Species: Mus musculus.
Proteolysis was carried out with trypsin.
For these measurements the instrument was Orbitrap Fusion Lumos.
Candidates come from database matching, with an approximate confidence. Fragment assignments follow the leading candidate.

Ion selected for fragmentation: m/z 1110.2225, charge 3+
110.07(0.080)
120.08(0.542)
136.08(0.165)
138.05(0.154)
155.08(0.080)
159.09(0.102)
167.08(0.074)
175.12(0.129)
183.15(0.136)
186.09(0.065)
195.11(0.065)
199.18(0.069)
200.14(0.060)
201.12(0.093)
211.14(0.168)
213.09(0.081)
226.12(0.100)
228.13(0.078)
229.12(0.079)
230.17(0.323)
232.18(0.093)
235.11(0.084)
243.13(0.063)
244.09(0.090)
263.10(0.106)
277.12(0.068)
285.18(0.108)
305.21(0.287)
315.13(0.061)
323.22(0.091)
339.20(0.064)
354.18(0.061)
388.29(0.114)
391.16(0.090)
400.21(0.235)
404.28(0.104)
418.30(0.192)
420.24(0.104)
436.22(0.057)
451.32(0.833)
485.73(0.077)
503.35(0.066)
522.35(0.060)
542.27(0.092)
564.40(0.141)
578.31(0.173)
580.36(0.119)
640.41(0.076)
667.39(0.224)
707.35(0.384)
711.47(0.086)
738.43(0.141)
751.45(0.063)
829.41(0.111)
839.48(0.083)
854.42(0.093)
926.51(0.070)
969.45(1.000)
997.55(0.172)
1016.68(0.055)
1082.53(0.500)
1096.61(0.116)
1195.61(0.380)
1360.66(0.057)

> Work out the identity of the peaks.
451.32: y1, 580.36: y2, 667.39: y3, 738.43: y4, 839.48: y5, 926.51: y6, 997.55: y7, 1096.61: y8, 420.24: b1, 578.31: b3, 707.35: b4, 854.42: b5, 969.45: b6, 1082.53: b7, 1195.61: b8, 186.09: int NA, 201.12: int DL-CO, 229.12: int DL, 235.11: int FD-CO, 244.09: int EN, 263.10: int FD, 277.12: int EF, 315.13: int ENA, 391.16: int FEN, 120.08: imm F, 159.09: imm W, 305.21: tag ion

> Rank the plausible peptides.
1. [TMTpro]-DSAEFDLLFENAFDQWVASTASEK[TMTpro], probability 0.99